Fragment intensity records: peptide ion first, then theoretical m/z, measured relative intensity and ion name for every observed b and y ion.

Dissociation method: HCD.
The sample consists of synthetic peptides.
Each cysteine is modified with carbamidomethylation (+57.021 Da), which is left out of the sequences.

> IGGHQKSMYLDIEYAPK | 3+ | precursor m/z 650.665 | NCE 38
147.113/0.20 y1
171.113/0.06 b2
228.134/0.02 b3
244.166/1.00 y2
315.203/0.22 y3
354.693/0.01 b7++
365.193/0.11 b4
478.266/0.15 y4
493.252/0.21 b5
501.745/0.04 b9++
558.287/0.01 b10++
607.309/0.14 y5
615.800/0.11 b11++
621.347/0.08 b6
672.342/0.06 b12++
708.379/0.06 b7
720.393/0.11 y6
835.420/0.19 y7
839.419/0.06 b8
948.504/0.09 y8
1002.483/0.08 b9
1111.567/0.02 y9
1230.594/0.05 b11

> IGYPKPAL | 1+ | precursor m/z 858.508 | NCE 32
300.192/1.00 y3
334.176/0.17 b3
428.287/0.13 y4
431.229/0.15 b4
525.340/0.62 y5
559.324/0.13 b5
656.377/0.08 b6
688.403/0.12 y6
727.414/0.10 b7
745.424/0.07 y7

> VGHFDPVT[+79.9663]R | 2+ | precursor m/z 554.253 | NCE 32
157.097/0.02 b2
175.119/0.11 y1
294.156/1.00 b3
441.224/0.22 b4
476.208/0.03 y7++
504.719/0.03 y8++
552.254/0.15 y4
556.251/0.75 b5
653.304/0.02 b6
667.281/0.04 y5
752.373/0.07 b7
814.349/0.08 y6

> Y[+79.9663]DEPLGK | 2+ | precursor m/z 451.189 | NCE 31
147.113/0.32 y1
204.134/1.00 y2
317.218/0.24 y3
359.064/0.25 b2
414.271/0.90 y4
488.106/0.07 b3
543.314/0.17 y5
658.341/0.21 y6

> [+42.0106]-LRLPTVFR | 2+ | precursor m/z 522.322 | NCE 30
175.119/0.90 y1
310.182/0.18 y5++
312.203/0.56 b2
322.187/0.06 y2
366.724/0.05 y6++
425.287/0.18 b3
444.774/0.07 y7++
619.356/1.00 y5
623.388/0.16 b5
722.456/0.55 b6
732.440/0.57 y6
869.524/0.56 b7

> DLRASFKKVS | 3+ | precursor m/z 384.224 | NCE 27
106.050/0.67 y1
304.692/0.22 y5++
333.213/0.22 y3
385.219/0.22 b3
456.257/0.22 b4
461.308/0.44 y4
461.777/0.33 y8++
473.777/0.67 b8++
518.319/0.11 y9++
523.311/1.00 b9++
543.289/0.56 b5
690.357/0.22 b6
818.452/0.33 b7

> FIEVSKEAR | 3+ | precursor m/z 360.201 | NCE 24
175.119/0.05 y1
246.156/0.22 y2
252.150/0.05 y4++
261.160/0.10 b2
295.666/0.20 y5++
345.201/0.30 y6++
375.199/0.25 y3
390.202/0.04 b3
409.722/1.00 y7++
466.264/0.81 y8++
503.294/0.11 y4
590.326/0.49 y5
689.394/0.22 y6
818.437/0.06 y7

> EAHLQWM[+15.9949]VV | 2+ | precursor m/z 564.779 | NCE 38
118.086/0.29 y1
217.155/0.31 y2
338.146/0.83 b3
383.188/0.15 b6++
451.230/0.48 b4
456.705/0.05 b7++
579.289/1.00 b5
765.368/0.91 b6
912.403/0.30 b7

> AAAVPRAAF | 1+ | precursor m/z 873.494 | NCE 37
143.081/0.34 b2
166.086/0.02 y1
214.119/1.00 b3
313.187/0.12 b4
561.314/0.37 y5
566.341/0.25 b6
637.378/0.09 b7
660.383/0.06 y6
708.415/0.05 b8
731.420/0.03 y7

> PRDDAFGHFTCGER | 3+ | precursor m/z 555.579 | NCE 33
175.119/0.22 y1
242.611/0.02 b4++
254.161/0.05 b2
351.664/0.02 b6++
361.183/0.07 y3
369.188/0.03 b3
380.175/0.01 b7++
448.704/0.54 b8++
453.698/0.28 y7++
482.209/0.08 y8++
484.215/0.21 b4
521.214/0.24 y4
522.238/0.12 b9++
555.252/0.17 b5
572.762/0.03 b10++
591.261/0.07 y10++
622.261/0.86 y5
648.775/0.02 y11++
652.777/0.02 b11++
681.288/0.03 b12++
702.321/0.18 b6
745.810/0.06 b13++
759.342/1.00 b7
769.330/0.96 y6
896.401/0.12 b8
906.389/0.06 y7
963.410/0.07 y8

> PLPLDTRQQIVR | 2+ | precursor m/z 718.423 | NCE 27
175.119/0.32 y1
211.144/0.14 b2
387.271/0.02 y3
450.772/1.00 y7++
508.286/0.06 y8++
536.308/0.11 b5
581.833/0.02 b10++
613.354/0.53 y10++
643.389/0.04 y5
669.896/0.05 y11++
793.457/0.03 b7
900.537/0.18 y7
1015.564/0.03 y8
1162.658/0.03 b10
1225.701/0.03 y10
1261.726/0.19 b11

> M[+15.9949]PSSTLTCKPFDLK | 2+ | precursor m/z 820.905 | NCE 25
245.095/0.33 b2
260.197/1.00 y2
619.345/0.67 y5
698.861/1.00 y12++
1008.518/0.67 y8
1309.682/0.33 y11
1381.613/0.67 b12

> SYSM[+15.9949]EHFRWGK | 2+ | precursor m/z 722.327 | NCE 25
147.113/0.32 y1
204.134/0.17 y2
251.103/0.17 b2
338.135/0.09 b3
390.214/0.37 y3
546.315/0.41 y4
553.764/0.12 y8++
597.280/1.00 y9++
620.764/0.16 b9++
649.275/0.32 b10++
678.811/0.14 y10++
693.383/0.54 y5
751.272/0.28 b6
830.442/0.51 y6
898.340/0.21 b7
959.485/0.24 y7
1054.441/0.23 b8
1106.520/0.10 y8
1193.552/0.20 y9

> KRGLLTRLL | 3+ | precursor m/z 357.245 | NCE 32
132.102/0.04 y1
228.158/0.02 b4++
245.186/0.04 y2
308.213/0.02 y5++
342.225/0.02 b3
393.266/0.05 y7++
401.287/0.17 y3
413.275/0.03 b7++
455.309/0.08 b4
471.316/0.09 y8++
502.335/1.00 y4
568.393/0.02 b5
615.419/0.23 y5
785.524/0.02 y7